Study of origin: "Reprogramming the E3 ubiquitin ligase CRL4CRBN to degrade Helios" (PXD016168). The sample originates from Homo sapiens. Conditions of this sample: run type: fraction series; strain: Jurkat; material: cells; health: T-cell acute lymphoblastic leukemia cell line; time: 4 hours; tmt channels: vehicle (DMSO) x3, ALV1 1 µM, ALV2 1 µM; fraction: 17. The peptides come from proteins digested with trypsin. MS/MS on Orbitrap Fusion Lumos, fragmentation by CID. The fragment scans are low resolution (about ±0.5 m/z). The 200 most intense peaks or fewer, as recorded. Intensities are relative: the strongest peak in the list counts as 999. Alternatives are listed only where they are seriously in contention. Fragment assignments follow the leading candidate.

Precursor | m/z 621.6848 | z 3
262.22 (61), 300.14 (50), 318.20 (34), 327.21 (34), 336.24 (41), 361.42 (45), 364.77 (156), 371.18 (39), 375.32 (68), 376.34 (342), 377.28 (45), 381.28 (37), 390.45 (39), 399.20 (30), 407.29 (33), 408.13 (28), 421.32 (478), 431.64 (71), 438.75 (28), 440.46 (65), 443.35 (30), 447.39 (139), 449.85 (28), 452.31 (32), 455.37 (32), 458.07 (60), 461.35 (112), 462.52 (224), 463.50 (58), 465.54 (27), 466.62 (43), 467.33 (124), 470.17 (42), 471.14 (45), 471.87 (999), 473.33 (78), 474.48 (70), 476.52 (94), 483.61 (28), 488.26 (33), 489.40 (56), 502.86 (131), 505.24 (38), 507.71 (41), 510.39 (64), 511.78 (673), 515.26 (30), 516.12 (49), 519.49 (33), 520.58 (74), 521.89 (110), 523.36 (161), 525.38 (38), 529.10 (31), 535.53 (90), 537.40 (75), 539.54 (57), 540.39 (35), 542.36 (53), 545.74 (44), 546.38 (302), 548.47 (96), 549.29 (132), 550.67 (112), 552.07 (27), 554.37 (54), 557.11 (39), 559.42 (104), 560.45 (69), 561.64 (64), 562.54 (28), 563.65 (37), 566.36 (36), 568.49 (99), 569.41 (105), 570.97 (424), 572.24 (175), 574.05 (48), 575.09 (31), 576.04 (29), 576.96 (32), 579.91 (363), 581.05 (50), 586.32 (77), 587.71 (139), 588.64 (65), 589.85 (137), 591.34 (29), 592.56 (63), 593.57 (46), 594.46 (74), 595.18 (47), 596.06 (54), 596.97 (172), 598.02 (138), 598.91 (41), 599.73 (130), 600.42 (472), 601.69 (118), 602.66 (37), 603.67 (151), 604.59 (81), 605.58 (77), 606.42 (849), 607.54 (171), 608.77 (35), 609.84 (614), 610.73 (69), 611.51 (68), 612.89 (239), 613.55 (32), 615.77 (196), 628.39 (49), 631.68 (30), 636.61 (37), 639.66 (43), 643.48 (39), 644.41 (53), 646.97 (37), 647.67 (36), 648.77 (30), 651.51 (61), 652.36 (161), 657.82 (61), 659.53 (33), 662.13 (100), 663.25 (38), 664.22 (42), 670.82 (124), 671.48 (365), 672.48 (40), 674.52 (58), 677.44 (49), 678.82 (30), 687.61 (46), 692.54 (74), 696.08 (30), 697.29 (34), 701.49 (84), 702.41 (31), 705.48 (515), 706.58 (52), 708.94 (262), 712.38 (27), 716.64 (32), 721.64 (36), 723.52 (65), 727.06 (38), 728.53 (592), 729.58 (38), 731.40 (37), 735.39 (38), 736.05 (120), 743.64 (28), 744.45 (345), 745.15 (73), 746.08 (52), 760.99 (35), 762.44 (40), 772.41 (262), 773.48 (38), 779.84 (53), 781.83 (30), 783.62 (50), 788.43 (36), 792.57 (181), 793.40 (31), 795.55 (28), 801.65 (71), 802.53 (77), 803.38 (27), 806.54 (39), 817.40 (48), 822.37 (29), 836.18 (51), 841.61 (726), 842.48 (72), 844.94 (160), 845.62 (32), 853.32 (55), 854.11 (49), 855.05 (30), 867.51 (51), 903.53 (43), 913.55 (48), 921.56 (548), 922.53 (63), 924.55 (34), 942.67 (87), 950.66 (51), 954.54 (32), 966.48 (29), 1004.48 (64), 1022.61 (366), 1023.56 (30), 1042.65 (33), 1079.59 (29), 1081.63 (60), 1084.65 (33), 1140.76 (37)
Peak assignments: 262.22 (y2); 375.32 (y3); 549.29 (y5); 606.42 (y6); 705.48 (y7); 806.54 (y8); 921.56 (y9); 461.35 (y9(2+)); 1022.61 (y10); 511.78 (y10(2+)); 568.49 (y11(2+)); 596.97 (y12(2+)); 671.48 (b5); 728.53 (b6); 841.61 (b7); 942.67 (b8); 471.87 (b8(2+)); 579.91 (b10(2+)); 701.49 (b13(2+)); 844.94 (b16(2+)); 502.86 (y10-18(2+)); 559.42 (y11-18(2+)); 570.97 (b10-18(2+)); 736.05 (b14-18(2+)); 792.57 (b15-18(2+)); 615.77 (precursor-18(3+)); 607.54 (y6 isotope); 672.48 (b5 isotope); 706.58 (y7 isotope); 729.58 (b6 isotope); 842.48 (b7 isotope); 922.53 (y9 isotope); 1023.56 (y10 isotope)
Interpretation: [TMT6plex]-GALTVGITN[Deamidated]TVGSSISR
Confidence in the match: 0.95
Modifications: a TMT 6/10/11-plex tag on the N-terminus and deamidation on N9 | Elemental formula: C76[13C]4H140N21[15N]O28 | Calculated monoisotopic mass: 1862.0312 Da | Share of listed intensity explained: 41% | Bond coverage: 12 of 16 | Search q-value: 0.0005 | Source protein: Glutamine--fructose-6-phosphate aminotransferase [isomerizing] 1 (GFPT1, Q06210) | Protein's organism: Homo sapiens | Neutral mass: 1862.033 Da